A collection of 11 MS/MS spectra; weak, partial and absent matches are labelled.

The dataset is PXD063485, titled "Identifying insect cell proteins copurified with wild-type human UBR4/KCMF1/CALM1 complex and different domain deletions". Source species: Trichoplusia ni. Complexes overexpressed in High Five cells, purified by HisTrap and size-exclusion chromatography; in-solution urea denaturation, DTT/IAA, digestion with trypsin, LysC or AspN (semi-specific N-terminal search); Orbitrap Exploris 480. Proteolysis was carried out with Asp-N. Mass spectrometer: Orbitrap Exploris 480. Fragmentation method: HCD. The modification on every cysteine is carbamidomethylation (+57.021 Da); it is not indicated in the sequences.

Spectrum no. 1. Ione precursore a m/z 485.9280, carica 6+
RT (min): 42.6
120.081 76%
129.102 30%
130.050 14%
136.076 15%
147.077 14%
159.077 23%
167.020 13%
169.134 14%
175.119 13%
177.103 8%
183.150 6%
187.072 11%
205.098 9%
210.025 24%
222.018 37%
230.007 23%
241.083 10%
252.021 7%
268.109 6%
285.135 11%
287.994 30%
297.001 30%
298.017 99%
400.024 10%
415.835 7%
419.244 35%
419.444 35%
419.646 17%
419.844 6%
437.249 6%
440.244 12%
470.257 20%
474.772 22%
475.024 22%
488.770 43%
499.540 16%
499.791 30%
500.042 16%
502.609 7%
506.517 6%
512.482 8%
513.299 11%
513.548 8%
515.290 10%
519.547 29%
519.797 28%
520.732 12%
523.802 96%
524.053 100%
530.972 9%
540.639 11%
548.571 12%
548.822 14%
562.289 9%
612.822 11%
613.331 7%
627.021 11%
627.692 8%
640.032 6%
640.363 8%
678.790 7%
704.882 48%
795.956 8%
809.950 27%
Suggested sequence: no reliable match

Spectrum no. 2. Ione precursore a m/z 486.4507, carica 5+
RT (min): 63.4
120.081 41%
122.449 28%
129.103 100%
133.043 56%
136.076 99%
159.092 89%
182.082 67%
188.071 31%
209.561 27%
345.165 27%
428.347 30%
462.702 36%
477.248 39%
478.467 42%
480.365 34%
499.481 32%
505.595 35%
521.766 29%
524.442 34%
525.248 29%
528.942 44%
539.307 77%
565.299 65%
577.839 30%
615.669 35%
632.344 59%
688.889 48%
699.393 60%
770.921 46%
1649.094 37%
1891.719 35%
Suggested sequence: not identified

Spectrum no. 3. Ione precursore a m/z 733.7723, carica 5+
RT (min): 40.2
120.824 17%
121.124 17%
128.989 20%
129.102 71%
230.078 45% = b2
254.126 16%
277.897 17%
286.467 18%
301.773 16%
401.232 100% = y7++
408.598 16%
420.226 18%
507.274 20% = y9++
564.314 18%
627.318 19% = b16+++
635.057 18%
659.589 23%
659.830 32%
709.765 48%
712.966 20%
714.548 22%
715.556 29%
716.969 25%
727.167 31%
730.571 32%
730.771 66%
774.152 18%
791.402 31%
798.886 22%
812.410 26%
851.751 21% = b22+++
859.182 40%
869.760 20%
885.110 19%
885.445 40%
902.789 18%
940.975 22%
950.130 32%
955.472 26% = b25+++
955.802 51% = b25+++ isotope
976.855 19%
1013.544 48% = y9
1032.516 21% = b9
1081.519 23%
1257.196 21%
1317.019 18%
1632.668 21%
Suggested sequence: DNFKAKNVDAKNKNYETQSKDNVPDLRPSNKS, low

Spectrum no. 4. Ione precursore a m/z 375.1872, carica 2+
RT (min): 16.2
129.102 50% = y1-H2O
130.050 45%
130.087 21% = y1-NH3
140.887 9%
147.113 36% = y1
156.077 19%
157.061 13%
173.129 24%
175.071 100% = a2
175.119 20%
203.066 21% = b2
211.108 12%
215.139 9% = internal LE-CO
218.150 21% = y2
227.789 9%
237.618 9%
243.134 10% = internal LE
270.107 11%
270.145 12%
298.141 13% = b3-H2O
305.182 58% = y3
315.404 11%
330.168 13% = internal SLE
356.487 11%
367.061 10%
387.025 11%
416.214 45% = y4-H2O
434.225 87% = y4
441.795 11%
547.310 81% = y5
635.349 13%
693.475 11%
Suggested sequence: DSLESAK, fairly high

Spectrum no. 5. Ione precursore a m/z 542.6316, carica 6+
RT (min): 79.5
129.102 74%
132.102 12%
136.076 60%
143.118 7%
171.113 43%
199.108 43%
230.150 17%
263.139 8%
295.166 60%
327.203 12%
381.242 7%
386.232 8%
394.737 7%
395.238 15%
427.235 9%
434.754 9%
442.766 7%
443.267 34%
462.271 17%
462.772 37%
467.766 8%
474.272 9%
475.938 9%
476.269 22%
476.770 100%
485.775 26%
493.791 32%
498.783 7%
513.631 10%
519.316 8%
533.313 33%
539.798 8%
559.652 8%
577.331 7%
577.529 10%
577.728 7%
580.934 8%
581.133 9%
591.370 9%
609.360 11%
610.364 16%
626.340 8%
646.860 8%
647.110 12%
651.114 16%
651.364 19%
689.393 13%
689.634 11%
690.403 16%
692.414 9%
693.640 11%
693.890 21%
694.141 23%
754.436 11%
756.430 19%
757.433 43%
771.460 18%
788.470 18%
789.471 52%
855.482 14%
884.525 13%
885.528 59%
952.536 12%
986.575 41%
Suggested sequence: unidentified

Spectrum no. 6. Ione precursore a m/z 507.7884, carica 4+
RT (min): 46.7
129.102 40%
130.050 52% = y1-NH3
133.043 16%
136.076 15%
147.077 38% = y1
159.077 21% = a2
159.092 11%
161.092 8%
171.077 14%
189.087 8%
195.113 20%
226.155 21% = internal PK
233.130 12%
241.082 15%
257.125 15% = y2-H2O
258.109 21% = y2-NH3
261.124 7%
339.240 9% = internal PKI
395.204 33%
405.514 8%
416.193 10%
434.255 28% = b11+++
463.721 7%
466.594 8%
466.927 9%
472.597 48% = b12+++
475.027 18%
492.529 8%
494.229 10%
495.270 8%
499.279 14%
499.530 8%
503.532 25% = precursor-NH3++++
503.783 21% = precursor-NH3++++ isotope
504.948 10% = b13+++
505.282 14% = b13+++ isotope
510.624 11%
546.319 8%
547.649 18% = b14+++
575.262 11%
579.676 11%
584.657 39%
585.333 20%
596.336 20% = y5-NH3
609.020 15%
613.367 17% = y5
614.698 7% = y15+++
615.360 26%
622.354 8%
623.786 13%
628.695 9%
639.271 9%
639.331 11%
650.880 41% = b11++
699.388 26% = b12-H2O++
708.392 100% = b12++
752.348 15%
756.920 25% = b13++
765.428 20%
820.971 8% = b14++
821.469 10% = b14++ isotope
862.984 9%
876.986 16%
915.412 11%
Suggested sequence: DAKRLIGRKFDDPKIQQ, medium; alternatively DAKRLIGRKFDDPKLQQ, very low
The sequence fits with Ile and with Leu.

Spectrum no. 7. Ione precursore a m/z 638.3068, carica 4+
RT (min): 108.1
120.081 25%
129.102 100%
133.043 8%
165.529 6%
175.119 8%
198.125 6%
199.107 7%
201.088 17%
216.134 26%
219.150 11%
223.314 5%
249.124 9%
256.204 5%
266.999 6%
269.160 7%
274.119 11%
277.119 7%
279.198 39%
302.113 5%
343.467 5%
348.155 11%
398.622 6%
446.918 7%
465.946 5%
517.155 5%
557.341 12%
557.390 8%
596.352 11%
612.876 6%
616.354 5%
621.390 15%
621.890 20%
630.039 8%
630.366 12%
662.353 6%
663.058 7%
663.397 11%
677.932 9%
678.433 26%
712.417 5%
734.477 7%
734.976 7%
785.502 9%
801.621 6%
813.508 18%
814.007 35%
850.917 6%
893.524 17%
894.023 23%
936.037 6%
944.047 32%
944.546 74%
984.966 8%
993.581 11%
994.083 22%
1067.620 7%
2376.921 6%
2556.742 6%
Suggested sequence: not identified

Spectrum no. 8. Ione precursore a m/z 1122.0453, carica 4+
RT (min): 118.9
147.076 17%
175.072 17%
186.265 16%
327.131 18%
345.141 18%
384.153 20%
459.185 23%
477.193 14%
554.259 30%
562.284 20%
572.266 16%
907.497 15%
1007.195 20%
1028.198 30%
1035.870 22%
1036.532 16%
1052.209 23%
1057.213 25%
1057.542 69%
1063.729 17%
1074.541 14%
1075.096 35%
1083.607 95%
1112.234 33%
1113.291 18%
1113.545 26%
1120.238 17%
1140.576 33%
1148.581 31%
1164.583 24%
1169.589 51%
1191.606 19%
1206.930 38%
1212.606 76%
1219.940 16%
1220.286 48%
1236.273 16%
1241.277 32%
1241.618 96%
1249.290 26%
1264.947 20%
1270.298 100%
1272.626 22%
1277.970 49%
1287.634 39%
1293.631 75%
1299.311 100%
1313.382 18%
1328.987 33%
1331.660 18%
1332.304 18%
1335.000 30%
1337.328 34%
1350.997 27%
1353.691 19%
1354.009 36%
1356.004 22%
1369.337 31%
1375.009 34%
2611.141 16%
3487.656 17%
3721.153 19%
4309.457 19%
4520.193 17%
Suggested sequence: no reliable match

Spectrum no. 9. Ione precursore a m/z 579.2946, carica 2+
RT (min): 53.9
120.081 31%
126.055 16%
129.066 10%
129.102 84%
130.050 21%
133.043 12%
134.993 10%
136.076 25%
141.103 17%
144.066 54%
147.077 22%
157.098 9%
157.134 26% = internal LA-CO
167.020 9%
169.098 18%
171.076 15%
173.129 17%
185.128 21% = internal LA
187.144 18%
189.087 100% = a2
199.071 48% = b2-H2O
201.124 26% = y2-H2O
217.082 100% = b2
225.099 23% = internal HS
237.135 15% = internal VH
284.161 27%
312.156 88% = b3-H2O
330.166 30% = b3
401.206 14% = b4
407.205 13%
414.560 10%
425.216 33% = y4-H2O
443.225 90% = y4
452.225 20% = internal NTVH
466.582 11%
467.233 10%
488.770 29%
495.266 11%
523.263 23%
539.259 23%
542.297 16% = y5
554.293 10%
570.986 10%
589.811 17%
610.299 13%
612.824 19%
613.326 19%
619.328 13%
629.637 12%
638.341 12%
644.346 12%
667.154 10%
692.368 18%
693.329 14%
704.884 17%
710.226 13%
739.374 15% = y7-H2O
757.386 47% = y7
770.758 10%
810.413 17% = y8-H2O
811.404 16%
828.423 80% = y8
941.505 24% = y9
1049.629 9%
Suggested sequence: DTLANTVHSTV, fairly high

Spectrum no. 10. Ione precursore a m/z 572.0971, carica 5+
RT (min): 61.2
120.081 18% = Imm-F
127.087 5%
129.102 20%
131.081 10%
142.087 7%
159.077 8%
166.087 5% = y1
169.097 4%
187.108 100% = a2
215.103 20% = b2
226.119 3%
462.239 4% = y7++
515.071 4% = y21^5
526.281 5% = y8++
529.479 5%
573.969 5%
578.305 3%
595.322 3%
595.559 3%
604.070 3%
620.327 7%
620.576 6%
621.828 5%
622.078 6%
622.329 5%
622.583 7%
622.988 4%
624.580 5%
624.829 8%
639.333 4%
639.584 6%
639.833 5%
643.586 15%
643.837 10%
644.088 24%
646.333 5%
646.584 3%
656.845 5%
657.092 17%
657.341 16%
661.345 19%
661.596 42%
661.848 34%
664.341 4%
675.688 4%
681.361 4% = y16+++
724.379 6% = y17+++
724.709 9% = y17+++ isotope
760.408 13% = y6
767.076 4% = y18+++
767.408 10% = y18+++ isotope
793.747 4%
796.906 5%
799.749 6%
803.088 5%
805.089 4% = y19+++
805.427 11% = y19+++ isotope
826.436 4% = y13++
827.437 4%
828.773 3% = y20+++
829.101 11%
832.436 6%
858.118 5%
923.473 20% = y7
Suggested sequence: DVASANKESFRKTWNAKYTLRSHF, fairly high

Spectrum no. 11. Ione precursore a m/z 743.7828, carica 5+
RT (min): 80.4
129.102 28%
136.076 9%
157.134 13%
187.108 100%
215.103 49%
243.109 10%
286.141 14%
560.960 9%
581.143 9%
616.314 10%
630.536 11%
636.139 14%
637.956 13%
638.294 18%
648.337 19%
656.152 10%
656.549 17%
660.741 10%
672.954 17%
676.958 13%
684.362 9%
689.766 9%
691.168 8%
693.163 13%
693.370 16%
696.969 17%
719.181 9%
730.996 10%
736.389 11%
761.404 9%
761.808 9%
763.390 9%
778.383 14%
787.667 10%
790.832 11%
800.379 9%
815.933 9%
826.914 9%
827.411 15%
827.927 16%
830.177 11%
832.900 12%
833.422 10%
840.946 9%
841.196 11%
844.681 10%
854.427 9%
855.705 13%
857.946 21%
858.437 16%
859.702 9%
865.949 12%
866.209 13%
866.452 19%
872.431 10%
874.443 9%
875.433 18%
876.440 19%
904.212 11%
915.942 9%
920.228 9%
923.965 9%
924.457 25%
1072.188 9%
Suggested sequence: not identified